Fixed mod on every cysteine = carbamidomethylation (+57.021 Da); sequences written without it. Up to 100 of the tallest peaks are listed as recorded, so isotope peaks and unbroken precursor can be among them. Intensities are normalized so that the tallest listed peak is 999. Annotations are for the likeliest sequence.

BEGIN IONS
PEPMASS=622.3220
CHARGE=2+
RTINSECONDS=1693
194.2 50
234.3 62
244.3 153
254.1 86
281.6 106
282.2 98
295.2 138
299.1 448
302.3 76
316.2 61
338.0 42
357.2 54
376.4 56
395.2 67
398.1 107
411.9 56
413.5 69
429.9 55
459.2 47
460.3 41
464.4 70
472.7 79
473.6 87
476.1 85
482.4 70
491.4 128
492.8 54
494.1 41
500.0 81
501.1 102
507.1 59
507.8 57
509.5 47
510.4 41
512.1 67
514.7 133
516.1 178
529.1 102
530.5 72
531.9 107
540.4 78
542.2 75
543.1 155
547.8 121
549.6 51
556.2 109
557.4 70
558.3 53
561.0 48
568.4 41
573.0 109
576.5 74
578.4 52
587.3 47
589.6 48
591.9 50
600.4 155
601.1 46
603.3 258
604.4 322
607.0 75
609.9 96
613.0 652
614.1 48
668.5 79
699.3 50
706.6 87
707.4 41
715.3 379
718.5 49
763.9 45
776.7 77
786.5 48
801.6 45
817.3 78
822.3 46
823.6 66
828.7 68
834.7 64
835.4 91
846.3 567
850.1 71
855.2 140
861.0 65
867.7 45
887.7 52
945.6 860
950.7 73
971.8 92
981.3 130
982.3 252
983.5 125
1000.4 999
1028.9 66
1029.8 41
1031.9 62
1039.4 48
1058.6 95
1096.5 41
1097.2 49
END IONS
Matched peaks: 357.2 y3, 715.3 y7, 846.3 y8, 945.6 y9, 1058.6 y10, 299.1 b3, 398.1 b4, 1000.4 b10, 529.1 y5 or b5, 613.0 p-H2O^2
Rank 1: NAIVMGEDGLPK [confident, 99%]
Formula: C53H90N14O18S; Calculated mass: 1242.6278 Da; Error: +1.3 ppm; Explained intensity: 37%; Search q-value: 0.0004; Protein: Ion-translocating oxidoreductase complex subunit B (rsxB_2, A0A1F2PH71); Neutral mass: 1242.629 Da; Peptide ends: one end was not made by the enzyme; Order not shown by the fragments: N1-A2, G6-G9, P11-K12

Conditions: The study covers Acetobacterium wieringae and Anaerotignum neopropionicum DSM 3847. Proteolytic enzyme: trypsin. Instrument: LTQ Orbitrap, CID. Fragment masses are of low resolution, good to about 0.5 m/z.